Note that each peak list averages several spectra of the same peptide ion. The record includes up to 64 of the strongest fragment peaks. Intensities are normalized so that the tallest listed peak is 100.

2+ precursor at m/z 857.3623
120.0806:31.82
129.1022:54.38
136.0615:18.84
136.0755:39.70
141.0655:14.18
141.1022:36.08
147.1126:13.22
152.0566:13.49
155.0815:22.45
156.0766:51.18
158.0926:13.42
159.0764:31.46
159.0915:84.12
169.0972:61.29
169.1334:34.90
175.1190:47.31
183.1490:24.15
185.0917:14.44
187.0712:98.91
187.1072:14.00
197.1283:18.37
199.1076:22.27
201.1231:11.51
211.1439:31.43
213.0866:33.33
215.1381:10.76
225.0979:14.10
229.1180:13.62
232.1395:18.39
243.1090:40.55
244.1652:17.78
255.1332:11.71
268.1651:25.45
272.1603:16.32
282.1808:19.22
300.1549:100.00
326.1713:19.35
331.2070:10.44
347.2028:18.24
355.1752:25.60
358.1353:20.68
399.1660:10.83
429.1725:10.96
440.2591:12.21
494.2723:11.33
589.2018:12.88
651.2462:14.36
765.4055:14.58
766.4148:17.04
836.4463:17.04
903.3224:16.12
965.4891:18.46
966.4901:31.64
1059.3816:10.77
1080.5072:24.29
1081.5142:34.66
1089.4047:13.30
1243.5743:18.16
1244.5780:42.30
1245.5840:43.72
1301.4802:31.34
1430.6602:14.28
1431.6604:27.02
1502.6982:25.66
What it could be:
1) GELLPDWGQEC(+57.02)AN(+0.98)SH (confidence 99%)
Modifications: carbamidomethylation on C11 and deamidation on N13
Monoisotopic mass: 1712.7100 Da
Share of listed intensity explained: 35%
Assignments: 300.1549 -> b3; 187.0712 -> b2; 159.0915 -> imm(W); 156.0766 -> y1; 243.1090 -> y2; 159.0764 -> a2; 1301.4802 -> y11; 358.1353 -> y3; 326.1713 -> internal-LPD; 272.1603 -> a3; 903.3224 -> y8; 651.2462 -> y11^2; 225.0979 -> y2-H2O; 1089.4047 -> y9; 589.2018 -> y5; 429.1725 -> y4; 399.1660 -> internal-PDW

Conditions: The origin of the sample is Escherichia coli. Fragmented using HCD.